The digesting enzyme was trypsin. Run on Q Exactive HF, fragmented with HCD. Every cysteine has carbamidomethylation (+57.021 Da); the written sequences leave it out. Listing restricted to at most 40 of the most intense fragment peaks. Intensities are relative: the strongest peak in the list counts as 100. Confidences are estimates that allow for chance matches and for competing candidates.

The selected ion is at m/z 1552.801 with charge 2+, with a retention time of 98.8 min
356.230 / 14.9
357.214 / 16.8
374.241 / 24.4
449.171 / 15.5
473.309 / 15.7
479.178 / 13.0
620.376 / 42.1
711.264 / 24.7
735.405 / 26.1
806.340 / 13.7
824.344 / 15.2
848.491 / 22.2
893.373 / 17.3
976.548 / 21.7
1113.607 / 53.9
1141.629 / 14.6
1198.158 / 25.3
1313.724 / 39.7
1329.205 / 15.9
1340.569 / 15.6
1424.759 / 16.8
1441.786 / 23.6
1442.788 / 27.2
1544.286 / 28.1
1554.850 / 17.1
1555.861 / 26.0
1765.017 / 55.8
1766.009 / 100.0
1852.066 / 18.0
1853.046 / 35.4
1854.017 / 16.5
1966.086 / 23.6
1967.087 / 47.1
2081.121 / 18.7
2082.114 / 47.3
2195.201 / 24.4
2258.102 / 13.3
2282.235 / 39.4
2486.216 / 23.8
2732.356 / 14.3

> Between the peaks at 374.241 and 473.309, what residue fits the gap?
For a gap of 99.068, the match is valine (V), with residue mass 99.068.

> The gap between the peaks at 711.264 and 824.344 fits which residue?
Gap of 113.080 observed, consistent with residue mass 113.084 for leucine or isoleucine (L/I).

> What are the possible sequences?
- MTTDFDLSLDNSPLLQSIHQLDFVQVK, probability 0.90

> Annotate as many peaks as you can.
374.241 y3 +QVK, 473.309 y4 +V, 620.376 y5 +F, 735.405 y6 +D, 848.491 y7 +L, 976.548 y8 +Q, 1113.607 y9 +H, 1313.724 y11 +SI, 1441.786 y12 +Q, 1554.850 y13 +L, 1765.017 y15 +PL, 1966.086 y17 +NS, 2081.121 y18 +D, 449.171 b4, 711.264 b6 +FD, 824.344 b7 +L, 1340.569 b12, 356.230 y3-18, 357.214 y3-17, 1424.759 y12-17, 806.340 b7-18, 893.373 b8-18, 1544.286 precursor-17(2+), 479.178 int. TDFD, 1442.788 y12+i, 1555.861 y13+i, 1766.009 y15+i, 1967.087 y17+i

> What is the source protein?
E3 ubiquitin-protein ligase TRIM9 (TRIM9, Q9C026), residues 409 to 435.